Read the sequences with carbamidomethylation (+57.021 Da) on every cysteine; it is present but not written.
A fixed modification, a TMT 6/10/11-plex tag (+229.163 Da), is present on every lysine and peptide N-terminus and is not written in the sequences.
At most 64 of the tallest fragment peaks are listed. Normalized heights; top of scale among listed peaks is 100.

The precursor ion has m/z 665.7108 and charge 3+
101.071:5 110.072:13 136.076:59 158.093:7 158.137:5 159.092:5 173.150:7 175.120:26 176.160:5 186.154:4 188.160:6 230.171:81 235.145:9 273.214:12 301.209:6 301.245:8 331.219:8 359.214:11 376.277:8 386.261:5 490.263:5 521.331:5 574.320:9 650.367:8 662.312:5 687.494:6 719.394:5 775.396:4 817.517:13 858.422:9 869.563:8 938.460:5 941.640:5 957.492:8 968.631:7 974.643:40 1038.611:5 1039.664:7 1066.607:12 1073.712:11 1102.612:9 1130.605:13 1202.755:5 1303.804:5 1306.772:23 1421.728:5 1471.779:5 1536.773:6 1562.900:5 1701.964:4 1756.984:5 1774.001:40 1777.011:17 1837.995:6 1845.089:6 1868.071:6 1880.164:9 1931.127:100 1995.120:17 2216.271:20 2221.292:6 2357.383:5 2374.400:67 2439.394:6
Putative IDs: {"EM[Oxidation]WTEVPKSGK": "85%", "something unlisted": "15%"}
PTMs: oxidation on M2
Elemental formula: C81[13C]12H150N17[15N]3O25S
Calculated monoisotopic mass: 1994.1115 Da
Intensity explained: 24%
Source protein: Small nuclear ribonucleoprotein Sm D2 (SNRPD2, P62316)
Species: Homo sapiens
Precursor neutral mass: 1994.111 Da
Order not fixed by the main ion series: M2-W3, P7-G10
Labelled peaks: {"y1": 376.28, "y5": 974.64, "y6": 1073.71, "y7": 1202.76, "y8": 1303.80, "b1": 359.21, "b5-CH4SO": 858.42, "b6-CH4SO": 957.49, "a1": 331.22, "precursor": 1995.12, "immonium W": 159.09, "whole tag": 230.17}

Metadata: Species of origin: Homo sapiens. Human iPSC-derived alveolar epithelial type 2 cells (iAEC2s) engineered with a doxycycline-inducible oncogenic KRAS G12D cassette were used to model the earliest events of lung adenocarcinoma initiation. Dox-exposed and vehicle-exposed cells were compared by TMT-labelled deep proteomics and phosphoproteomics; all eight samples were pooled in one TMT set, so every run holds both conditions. Recorded for this sample: strain: iPSC line with NKX2-1 GFP and SFTPC tdTomato reporters; material: iPSC-derived alveolar epithelial type 2 cells; genotype: doxycycline-inducible KRAS G12D in AAVS1; extract: whole proteome; tmt mix: doxycycline vs vehicle. The protease used was trypsin. The mass spectrometer was Q Exactive HF-X. The software merged each recognised isotope cluster into one peak at charge 1.